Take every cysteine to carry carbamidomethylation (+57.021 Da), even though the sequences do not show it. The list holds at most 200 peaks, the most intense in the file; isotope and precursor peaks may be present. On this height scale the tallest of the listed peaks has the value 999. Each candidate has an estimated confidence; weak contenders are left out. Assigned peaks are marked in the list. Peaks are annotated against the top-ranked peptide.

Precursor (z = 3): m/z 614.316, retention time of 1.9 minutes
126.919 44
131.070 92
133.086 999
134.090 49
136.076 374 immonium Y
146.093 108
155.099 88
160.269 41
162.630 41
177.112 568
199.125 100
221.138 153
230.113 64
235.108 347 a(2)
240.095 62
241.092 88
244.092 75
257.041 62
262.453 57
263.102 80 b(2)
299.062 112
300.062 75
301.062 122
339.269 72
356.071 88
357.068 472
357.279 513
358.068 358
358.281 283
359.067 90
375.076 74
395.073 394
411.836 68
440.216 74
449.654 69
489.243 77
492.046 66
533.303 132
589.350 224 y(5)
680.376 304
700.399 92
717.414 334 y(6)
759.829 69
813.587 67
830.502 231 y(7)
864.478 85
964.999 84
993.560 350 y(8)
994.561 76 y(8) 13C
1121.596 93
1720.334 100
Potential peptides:
1) DFENLTQYLQESLLK: 90%
Modifications: none
Calculated mass: 1839.9254 Da
Share of listed intensity explained: 23%
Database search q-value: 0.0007
Order taken from the database: D1-F2, E3-Q7, E11-K15

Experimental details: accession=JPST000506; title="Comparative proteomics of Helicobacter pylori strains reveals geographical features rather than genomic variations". The sample: organism: Helicobacter pylori. The protein sample was treated with trypsin for digestion.